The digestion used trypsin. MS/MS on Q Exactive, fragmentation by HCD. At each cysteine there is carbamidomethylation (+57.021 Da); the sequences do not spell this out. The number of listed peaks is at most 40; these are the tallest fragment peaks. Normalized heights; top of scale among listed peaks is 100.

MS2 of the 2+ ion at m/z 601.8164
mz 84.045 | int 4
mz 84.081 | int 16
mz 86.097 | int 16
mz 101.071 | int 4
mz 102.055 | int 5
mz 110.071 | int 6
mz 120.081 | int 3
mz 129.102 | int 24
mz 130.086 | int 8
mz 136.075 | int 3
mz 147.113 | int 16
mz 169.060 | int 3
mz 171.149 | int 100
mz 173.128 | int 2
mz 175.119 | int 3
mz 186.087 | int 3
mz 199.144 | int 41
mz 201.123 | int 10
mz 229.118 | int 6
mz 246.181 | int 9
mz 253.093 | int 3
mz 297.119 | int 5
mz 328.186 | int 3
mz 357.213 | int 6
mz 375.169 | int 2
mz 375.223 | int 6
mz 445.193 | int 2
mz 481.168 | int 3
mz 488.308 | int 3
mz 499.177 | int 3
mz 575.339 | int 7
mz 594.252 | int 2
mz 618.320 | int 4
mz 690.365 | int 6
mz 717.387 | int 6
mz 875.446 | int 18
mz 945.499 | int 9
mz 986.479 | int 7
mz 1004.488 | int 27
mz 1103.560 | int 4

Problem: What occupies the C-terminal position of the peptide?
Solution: K, lysine.

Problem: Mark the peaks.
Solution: y1+ = 147.11, y2+ = 246.18, y3+ = 375.22, y4+ = 488.31, y5+ = 575.34, y6+ = 690.37, y8+ = 875.45, y9+ = 1004.49, y10+ = 1103.56, b2+ = 199.14, b3+ = 328.19, y1-H2O+ = 129.10, y1-NH3+ = 130.09, y3-H2O+ = 357.21, y9-H2O+ = 986.48, a2+ = 171.15, SL-CO internal = 173.13, GQ internal = 186.09, SL internal = 201.12, VE internal = 229.12, DSLE internal = 445.19, immonium E-H2O = 84.05, immonium K-NH3 = 84.08, immonium L/I = 86.10, immonium Q = 101.07, immonium E = 102.06

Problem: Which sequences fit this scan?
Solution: {"VVEGQDSLEVK": "99%"}

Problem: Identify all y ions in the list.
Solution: y1, y2, y3, y4, y5, y6, y8, y9 and y10.